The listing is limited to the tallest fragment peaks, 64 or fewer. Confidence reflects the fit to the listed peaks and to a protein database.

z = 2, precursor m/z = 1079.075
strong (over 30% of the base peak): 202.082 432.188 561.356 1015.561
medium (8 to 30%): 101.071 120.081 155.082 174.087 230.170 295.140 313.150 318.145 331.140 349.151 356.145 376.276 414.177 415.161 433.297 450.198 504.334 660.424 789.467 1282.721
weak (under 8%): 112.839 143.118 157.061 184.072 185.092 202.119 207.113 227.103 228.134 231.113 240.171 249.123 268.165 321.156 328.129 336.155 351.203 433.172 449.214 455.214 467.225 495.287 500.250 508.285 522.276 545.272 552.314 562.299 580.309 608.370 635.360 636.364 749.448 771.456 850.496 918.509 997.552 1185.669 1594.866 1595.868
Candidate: NSFTIPSQPGIPEEVGAGK[TMT6plex]
Estimated probability: 99%
Elemental formula: C93[13C]4H154N23[15N]O31
Calculated monoisotopic mass: 2156.1316 Da
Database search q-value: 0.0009
Peak assignments:
376.276: y1
433.297: y2
504.334: y3
561.356: y4
660.424: y5
789.467: y6
918.509: y7
1015.561: y8
1185.669: y10
1282.721: y11
1594.866: y14
202.082: b2
349.151: b3
450.198: b4
771.456: y6-H2O
997.552: y8-H2O
184.072: b2-H2O
331.140: b3-H2O
432.188: b4-H2O
433.172: b4-NH3
545.272: b5-H2O
174.087: a2
321.156: a3
155.082: PG internal
185.092: PS internal
227.103: PE internal
228.134: VGA internal
231.113: FT-H2O internal
249.123: FT internal
268.165: PGI internal
295.140: PSQ-H2O internal
313.150: PSQ internal
318.145: SFT-H2O internal
336.155: SFT internal
356.145: PEE internal
455.214: PEEV internal
467.225: PSQPG internal
580.309: PSQPGI internal
101.071: Imm-Q
120.081: Imm-F
230.170: tag ion
1595.868: y14 13C

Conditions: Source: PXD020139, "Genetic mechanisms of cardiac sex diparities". The biological source of the sample is Mus musculus. Recorded for this sample: material: heart; mixed conditions: sexes and strains or genotypes in one TMT set; fraction: 3. The protease here was trypsin. The mass spectrometer used was Q Exactive HF, with HCD as the fragmentation method.